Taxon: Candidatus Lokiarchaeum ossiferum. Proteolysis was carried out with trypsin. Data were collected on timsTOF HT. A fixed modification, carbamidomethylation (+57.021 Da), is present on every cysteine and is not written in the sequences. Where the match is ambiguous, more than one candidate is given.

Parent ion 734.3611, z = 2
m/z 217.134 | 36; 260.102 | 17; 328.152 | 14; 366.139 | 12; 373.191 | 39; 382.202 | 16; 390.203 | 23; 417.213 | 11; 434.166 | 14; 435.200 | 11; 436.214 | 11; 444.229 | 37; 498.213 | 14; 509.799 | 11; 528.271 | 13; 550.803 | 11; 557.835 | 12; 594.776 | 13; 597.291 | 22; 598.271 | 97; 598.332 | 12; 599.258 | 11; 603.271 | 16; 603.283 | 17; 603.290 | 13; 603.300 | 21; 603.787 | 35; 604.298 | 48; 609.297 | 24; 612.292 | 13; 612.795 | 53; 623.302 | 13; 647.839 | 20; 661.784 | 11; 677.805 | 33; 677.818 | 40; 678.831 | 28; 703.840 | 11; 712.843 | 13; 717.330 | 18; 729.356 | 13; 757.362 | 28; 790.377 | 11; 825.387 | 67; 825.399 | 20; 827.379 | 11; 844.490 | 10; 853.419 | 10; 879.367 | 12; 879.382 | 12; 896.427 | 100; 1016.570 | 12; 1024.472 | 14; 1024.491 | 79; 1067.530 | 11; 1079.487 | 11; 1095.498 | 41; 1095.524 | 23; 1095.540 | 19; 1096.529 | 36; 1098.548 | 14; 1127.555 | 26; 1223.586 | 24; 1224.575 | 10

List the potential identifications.
* IMQAQANIYEMR - confident, 99%

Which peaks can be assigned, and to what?
y3 (435.200), y4 (598.271), y6 (825.387), y7 (896.427), y8 (1024.491), y9 (1095.524), y10 (1223.586), y10 2+ (612.292), y11 2+ (677.818), b3 (373.191), b4 (444.229), b7 (757.362), y10-H2O 2+ (603.290), y10-NH3 2+ (603.787), b8-NH3 (853.419), a2 (217.134)